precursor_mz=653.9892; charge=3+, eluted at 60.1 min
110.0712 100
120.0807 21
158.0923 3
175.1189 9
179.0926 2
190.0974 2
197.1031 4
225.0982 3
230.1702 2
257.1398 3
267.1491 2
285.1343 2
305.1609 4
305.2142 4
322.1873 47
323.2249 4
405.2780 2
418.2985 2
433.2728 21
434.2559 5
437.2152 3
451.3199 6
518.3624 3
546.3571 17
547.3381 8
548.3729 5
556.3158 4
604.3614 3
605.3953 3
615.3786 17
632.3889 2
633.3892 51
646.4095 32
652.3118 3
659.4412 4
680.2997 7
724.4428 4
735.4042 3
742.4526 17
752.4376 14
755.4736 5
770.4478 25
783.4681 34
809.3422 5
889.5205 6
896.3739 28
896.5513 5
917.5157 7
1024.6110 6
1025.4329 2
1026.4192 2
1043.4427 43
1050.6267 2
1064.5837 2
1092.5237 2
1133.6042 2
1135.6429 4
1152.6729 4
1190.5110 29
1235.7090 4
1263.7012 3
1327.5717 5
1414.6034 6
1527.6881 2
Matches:
1. [TMTpro]-QISHFFSENEDFR - 99%
PTMs: a TMTpro tag on the N-terminus
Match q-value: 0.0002
Source protein: E3 ubiquitin-protein ligase TRIM32 (Trim32, Q66H79)
Location: 566-578
Order taken from the database: N9-E10
Fragment annotation: 175.1189 -> y(1), 322.1873 -> y(2), 437.2152 -> y(3), 680.2997 -> y(5), 809.3422 -> y(6), 896.3739 -> y(7), 1043.4427 -> y(8), 1190.5110 -> y(9), 1327.5717 -> y(10), 1414.6034 -> y(11), 1527.6881 -> y(12), 433.2728 -> b(1), 546.3571 -> b(2), 633.3892 -> b(3), 770.4478 -> b(4), 917.5157 -> b(5), 1064.5837 -> b(6), 158.0923 -> y(1)-NH3, 305.1609 -> y(2)-NH3, 1025.4329 -> y(8)-H2O, 1026.4192 -> y(8)-NH3, 615.3786 -> b(3)-H2O, 752.4376 -> b(4)-H2O, 1133.6042 -> b(7)-H2O, 405.2780 -> a(1), 518.3624 -> a(2), 605.3953 -> a(3), 742.4526 -> a(4), 889.5205 -> a(5), 197.1031 -> int(SH-CO), 225.0982 -> int(SH), 257.1398 -> int(HF-CO), 285.1343 -> int(HF), 110.0712 -> imm H, 120.0807 -> imm F, 305.2142 -> whole tag

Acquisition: Source species: Rattus norvegicus. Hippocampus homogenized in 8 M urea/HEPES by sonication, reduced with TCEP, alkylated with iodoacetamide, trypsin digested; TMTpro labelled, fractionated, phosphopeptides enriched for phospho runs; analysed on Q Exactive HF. Experimental condition: material: hippocampus; time: aged (70 weeks old at start); tmt mix: ethanol gavage and water gavage rats; fraction: 24. The peptides result from digestion with trypsin. The instrument was Q Exactive HF.